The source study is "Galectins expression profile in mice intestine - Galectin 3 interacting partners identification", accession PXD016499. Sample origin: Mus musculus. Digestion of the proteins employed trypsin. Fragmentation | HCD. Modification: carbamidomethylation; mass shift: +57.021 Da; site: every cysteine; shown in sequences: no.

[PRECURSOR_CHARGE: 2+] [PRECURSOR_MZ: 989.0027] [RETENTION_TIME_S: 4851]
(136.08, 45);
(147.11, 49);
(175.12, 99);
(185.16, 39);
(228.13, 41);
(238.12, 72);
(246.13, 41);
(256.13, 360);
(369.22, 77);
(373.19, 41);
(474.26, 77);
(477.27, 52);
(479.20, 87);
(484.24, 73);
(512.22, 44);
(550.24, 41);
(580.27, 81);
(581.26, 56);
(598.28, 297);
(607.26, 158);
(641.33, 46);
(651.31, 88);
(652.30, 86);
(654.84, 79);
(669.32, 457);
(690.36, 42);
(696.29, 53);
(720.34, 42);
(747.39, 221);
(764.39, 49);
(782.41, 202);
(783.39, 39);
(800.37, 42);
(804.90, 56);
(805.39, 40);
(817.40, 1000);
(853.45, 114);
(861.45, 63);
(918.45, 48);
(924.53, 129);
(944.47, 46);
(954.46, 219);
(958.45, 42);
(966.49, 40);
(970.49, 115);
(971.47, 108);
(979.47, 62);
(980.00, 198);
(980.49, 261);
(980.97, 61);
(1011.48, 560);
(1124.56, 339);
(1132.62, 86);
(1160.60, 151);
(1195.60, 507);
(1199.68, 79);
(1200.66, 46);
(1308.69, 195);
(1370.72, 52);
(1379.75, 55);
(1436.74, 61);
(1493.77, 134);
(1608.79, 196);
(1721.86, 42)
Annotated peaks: y1 175.12, y4 479.20, y5 550.24, y6 607.26, y7 720.34, y8 817.40, y9 954.46, y10 1011.48, y11 1124.56, y12 1195.60, y13 1308.69, y13++ 654.84, y14++ 690.36, y15 1436.74, y16 1493.77, y16++ 747.39, y17 1608.79, y17++ 804.90, y18 1721.86, y18++ 861.45, y19++ 918.45, b2 256.13, b3 369.22, b4 484.24, b6 598.28, b7 669.32, b8 782.41, b9 853.45, b12 1160.60, y8-NH3 800.37, b2-H2O 238.12, b6-H2O 580.27, b6-NH3 581.26, b7-H2O 651.31, b7-NH3 652.30, b8-H2O 764.39, a2 228.13, a7 641.33, precursor-H2O++ 980.00, precursor-NH3++ 980.49
Proposed peptide: [Acetyl]-VNIDGGAIALGHPLGASGCR
Est. probability: 30%
Precursor neutral mass: 1975.991 Da